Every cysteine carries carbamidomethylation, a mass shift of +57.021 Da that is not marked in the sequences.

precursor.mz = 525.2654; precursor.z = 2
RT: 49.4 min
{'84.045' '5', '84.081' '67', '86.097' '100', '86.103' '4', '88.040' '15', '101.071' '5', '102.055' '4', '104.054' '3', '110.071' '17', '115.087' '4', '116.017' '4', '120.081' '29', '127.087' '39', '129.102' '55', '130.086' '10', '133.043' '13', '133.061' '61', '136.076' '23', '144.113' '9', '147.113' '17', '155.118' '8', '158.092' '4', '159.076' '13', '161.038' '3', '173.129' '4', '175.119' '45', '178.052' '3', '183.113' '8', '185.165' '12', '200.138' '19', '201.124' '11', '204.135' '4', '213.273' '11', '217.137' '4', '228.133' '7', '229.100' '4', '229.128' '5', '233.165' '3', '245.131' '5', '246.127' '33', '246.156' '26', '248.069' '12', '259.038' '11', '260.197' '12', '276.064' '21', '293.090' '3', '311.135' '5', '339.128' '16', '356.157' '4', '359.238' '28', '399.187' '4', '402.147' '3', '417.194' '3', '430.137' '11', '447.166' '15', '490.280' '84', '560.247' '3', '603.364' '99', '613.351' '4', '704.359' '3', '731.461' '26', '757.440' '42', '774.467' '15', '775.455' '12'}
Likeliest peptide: DCK[Carbamyl]LMIAR
Assignment confidence: fairly high, 90%
Also possible: none
Modified residues: carbamylation on K3
Precursor mass error: +0.5 ppm
Explained intensity: 48%
Source protein: Uncharacterized protein (DPMN_037632, A0A9D4MDX9)
Observed mass: 1048.516 Da
Residues the ladder does not order: D1-C2
Matched peaks:
m/z 175.12: y1 +R
m/z 246.16: y2 +A
m/z 359.24: y3 +I
m/z 490.28: y4 +M
m/z 603.36: y5 +L
m/z 774.47: y6 +K[Carbamyl]
m/z 276.06: b2 +DC
m/z 447.17: b3 +K[Carbamyl]
m/z 560.25: b4 +L
m/z 158.09: y1-NH3
m/z 229.13: y2-NH3
m/z 757.44: y6-NH3
m/z 430.14: b3-NH3
m/z 88.04: a1
m/z 248.07: a2
m/z 217.14: int(LM-CO)
m/z 245.13: int(LM)
m/z 86.10: immonium L/I
m/z 104.05: immonium M
m/z 133.04: immonium C(cam)

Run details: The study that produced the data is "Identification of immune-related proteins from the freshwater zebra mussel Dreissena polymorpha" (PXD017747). The sample is from Dreissena polymorpha. Protein cleavage by trypsin. Note that the instrument was Q Exactive HF.